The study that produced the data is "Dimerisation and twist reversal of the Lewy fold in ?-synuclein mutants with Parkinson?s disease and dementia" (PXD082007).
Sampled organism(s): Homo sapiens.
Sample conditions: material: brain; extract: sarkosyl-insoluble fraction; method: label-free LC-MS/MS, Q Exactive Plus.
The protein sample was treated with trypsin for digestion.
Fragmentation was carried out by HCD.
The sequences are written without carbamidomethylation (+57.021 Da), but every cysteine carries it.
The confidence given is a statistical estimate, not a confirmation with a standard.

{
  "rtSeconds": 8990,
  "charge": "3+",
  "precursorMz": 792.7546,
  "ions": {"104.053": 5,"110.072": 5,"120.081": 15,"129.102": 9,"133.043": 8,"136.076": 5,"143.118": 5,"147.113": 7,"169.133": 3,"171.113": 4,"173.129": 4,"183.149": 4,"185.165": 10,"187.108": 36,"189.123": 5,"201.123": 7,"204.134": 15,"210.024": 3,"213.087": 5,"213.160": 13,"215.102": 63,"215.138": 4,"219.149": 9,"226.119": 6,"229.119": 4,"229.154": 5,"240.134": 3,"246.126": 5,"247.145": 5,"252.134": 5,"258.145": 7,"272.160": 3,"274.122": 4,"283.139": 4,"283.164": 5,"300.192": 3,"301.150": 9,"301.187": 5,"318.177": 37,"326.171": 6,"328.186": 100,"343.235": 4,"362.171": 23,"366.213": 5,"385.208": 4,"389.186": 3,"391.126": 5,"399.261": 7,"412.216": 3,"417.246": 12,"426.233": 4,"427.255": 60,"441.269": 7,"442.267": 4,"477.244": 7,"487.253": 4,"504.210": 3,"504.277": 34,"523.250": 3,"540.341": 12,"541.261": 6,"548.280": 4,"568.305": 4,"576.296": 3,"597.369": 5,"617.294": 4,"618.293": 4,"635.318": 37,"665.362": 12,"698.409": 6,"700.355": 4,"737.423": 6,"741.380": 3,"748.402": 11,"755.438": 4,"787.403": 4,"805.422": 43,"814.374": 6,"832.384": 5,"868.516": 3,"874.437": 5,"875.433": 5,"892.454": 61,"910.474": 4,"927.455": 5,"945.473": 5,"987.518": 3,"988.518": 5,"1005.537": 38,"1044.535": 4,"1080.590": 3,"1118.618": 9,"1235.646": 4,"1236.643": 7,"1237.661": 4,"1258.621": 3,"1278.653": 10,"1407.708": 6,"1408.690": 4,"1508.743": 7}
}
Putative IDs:
  DVIVLGTGLTECILSGIMSVNGK, 0.99
Formula: C102H178N26O34S2; Cleavages seen: 19 of 22; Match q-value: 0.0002; Neutral mass: 2375.242 Da; Order taken from the database: D1-V2, G6-T7, G8-L9
What each peak is:
328.186 b3
215.102 b2
892.454 y9
427.255 b4
805.422 y8
1005.537 y10
635.318 y6
318.177 y3
187.108 a2
504.277 y5
204.134 y2
213.160 VI internal
540.341 b5
417.246 y4
748.402 y7
185.165 VI-CO internal
1278.653 y12
301.150 y3-NH3
129.102 y1-H2O
1118.618 y11
133.043 imm C(cam)
147.113 y1
1508.743 y14
258.145 LSG internal
201.123 LS internal
399.261 a4
737.423 b8-H2O
1407.708 y13
698.409 b7
875.433 y9-NH3
104.053 imm M
143.118 LG-CO internal
874.437 y9-H2O
246.126 CI-CO internal
391.126 TEC internal
988.518 y10-NH3
618.293 y6-NH3
215.138 LT internal
274.122 CI internal
171.113 LG internal
487.253 y5-NH3
173.129 LS-CO internal
868.516 b9
504.210 LTEC internal
1080.590 b11-H2O
300.192 a3
389.186 SGIM internal
240.134 LSG-H2O internal
272.160 LGT internal